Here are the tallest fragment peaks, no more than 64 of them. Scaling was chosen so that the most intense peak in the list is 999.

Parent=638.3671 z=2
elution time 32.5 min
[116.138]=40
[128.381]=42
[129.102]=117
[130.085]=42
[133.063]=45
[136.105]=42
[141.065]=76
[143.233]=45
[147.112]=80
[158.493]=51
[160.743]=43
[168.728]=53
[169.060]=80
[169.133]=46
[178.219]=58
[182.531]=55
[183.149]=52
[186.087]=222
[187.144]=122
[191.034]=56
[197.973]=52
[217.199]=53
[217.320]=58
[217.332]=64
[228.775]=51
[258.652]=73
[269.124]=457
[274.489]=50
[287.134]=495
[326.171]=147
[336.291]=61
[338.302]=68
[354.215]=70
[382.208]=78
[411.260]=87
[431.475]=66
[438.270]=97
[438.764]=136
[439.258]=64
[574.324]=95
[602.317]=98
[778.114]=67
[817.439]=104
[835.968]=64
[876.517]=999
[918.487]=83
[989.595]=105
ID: ANTLPIDLYKK
Confidence in the match: near certain, 99%
Modifications: none
Bond coverage: 5 of 10
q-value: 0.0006
Residues the ladder does not order: A1-N2, P5-L8, Y9-K10
Fragment ions: 129.102 y1-H2O, 130.085 y1-NH3, 147.112 y1, 169.060 b2-NH3, 186.087 b2, 269.124 b3-H2O, 287.134 b3, 326.171 int PID, 382.208 b4-H2O, 438.270 y3, 438.764 y7++, 439.258 int LPID, 602.317 int PIDLY, 876.517 y7, 989.595 y8

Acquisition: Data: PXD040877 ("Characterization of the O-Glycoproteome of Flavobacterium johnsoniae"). The specimen is from Flavobacterium johnsoniae UW101. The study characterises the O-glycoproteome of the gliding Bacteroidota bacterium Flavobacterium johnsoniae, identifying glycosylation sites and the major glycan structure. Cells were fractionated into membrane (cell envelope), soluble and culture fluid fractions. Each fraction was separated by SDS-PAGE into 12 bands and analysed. The sample was digested using trypsin. MS used: Orbitrap Fusion Lumos.